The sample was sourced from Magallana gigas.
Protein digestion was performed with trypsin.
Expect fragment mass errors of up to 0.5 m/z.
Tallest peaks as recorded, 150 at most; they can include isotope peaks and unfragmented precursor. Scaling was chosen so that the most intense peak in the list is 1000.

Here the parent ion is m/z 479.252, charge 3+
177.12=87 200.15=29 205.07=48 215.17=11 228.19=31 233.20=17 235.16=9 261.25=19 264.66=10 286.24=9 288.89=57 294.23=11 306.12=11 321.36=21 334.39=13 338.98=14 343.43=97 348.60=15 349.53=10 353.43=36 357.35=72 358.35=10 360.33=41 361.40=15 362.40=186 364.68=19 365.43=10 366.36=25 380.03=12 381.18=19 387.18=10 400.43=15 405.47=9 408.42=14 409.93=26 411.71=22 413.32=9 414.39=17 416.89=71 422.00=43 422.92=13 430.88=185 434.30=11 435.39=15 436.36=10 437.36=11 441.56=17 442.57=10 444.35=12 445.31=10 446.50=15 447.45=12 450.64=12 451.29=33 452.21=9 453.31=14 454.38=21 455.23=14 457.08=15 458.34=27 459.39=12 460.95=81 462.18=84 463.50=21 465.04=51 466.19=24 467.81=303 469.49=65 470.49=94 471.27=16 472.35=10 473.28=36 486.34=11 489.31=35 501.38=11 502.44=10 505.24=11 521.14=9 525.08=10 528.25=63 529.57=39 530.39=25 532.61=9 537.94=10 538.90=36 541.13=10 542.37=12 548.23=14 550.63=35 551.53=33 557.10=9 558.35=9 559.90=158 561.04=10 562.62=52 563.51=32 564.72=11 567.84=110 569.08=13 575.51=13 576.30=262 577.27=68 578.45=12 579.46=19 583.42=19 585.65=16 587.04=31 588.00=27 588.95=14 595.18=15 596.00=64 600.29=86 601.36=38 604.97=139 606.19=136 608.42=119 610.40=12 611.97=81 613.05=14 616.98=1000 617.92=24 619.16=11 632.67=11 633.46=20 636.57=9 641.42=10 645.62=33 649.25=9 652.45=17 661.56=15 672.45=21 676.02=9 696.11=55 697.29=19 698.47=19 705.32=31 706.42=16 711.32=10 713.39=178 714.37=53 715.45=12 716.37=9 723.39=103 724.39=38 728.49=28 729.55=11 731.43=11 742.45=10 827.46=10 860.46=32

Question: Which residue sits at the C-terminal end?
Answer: Lysine, K.

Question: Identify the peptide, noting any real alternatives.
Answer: NLKDELFSEVNK [high]

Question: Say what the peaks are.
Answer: 576.30 (y5+), 362.40 (y6++), 430.88 (b7++), 713.39 (b6+), 604.97 (y10++), 723.39 (y6+), 600.29 (b5+), 577.27 (y5+ M+1), 714.37 (b6+ M+1), 360.33 (y3+), 601.36 (b5+ M+1), 724.39 (y6+ M+1), 538.90 (b9++), 489.31 (y4+), 860.46 (b7+), 228.19 (b2+), 200.15 (a2+)

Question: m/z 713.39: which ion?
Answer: Ion: b6+. m/z: 713.39. Corresponds to the first 6 residues (NLKDEL), charge 1+.

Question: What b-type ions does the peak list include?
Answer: b2, b5, b6, b7 and b9.

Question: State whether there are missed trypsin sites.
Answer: Total missed: 1 (after K3).

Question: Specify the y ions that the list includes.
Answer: y3, y4, y5, y6 and y10.